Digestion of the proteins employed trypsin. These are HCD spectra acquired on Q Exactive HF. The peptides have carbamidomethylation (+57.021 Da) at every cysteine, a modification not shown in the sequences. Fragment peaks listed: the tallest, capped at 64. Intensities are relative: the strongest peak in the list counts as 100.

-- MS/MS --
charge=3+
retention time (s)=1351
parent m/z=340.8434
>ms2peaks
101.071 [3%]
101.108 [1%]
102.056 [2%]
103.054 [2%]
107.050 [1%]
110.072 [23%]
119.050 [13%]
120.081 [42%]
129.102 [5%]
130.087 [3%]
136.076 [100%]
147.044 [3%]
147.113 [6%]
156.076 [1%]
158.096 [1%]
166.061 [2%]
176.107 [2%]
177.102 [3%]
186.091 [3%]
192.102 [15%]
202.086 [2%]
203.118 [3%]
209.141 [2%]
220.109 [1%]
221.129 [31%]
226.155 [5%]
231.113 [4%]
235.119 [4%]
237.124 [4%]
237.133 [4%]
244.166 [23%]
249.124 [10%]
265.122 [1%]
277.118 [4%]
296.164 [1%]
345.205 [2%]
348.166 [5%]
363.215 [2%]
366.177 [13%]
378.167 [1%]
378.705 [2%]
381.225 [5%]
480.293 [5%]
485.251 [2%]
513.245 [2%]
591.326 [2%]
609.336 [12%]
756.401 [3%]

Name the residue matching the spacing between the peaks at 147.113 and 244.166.
Gap 97.053: proline (P), residue mass 97.053.

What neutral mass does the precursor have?
1019.508 Da. Working: subtract the proton mass 1.00728 from the m/z, then multiply by 3.

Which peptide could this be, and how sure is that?
1. YTFEVHPK (0.99)

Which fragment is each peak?
y1 at 147.113, y2 at 244.166, y3 at 381.225, y4 at 480.293, y5 at 609.336, y6 at 756.401, y6²⁺ at 378.705, y1-H2O at 129.102, y1-NH3 at 130.087, y2-H2O at 226.155, y3-H2O at 363.215, y5-H2O at 591.326, y5-H2O²⁺ at 296.164, a2 at 237.124, internal VH-CO at 209.141, internal TF-CO at 221.129, internal TF-H2O at 231.113, internal HP at 235.119, internal VH at 237.133, internal TF at 249.124, internal FE at 277.118, internal EVH-H2O at 348.166, internal EVH at 366.177, internal TFE at 378.167, internal FEVH at 513.245, Imm-K at 101.108, Imm-E at 102.056, Imm-H at 110.072, Imm-F at 120.081, Imm-Y at 136.076

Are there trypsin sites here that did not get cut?
Count: 0.